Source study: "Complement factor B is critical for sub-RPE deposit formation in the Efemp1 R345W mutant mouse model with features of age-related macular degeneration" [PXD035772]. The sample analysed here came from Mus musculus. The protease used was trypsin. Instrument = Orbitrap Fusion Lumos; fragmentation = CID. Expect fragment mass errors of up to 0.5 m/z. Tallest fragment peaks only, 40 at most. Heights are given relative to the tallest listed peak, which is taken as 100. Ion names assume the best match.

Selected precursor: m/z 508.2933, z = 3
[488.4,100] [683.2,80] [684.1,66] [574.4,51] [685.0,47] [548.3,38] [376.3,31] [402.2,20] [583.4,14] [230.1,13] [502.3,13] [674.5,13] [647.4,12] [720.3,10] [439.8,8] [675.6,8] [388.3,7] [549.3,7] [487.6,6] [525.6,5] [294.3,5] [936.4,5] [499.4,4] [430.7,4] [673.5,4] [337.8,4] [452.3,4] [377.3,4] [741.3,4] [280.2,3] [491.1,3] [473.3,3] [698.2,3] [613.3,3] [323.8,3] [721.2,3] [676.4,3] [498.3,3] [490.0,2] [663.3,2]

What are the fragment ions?
y(1) 376.3, y(2) 491.1, y(3) 548.3, y(4) 663.3, y(5) 720.3, y(7) 936.4, b(1)^2 294.3, b(2) 674.5, b(2)^2 337.8, b(3)^2 402.2, b(4)^2 430.7, b(5)^2 488.4, b(7)^2 574.4, y(2)-18 473.3, prec-18^3 502.3, y(1)+i 377.3, y(3)+i 549.3, b(2)+i 675.6, y(5)+i 721.2

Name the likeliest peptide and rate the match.
[TMT6plex]-K[TMT6plex]SEGDGDK[TMT6plex], probability 99%

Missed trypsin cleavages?
Yes: after K1 (1 in all).

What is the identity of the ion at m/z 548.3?
Ion y(3) is the peak at m/z 548.3: the last 3 residues (GDK), charge 1+.